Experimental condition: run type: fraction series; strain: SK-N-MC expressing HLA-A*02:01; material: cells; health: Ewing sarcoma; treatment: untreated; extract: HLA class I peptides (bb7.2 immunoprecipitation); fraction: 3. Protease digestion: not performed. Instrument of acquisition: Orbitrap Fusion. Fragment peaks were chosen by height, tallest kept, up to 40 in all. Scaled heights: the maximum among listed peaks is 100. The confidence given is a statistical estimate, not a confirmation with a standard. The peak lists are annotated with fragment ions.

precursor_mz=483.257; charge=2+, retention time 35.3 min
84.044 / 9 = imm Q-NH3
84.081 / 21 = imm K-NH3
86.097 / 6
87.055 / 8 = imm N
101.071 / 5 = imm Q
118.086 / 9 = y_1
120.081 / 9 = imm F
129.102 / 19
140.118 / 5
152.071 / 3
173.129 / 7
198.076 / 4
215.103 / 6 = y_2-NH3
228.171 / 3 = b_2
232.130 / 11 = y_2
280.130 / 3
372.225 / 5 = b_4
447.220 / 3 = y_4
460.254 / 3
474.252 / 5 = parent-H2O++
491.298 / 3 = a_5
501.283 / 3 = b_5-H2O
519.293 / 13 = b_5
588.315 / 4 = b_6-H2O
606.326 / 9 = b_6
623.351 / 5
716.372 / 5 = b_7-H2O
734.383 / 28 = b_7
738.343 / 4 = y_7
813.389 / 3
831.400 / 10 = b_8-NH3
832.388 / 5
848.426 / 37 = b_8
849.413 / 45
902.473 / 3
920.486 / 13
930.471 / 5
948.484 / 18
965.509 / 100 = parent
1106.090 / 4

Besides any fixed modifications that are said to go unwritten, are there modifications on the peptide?
None.

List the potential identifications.
1) KVGSFSQNV	0.99

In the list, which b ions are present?
b2, b4, b5, b6, b7 and b8.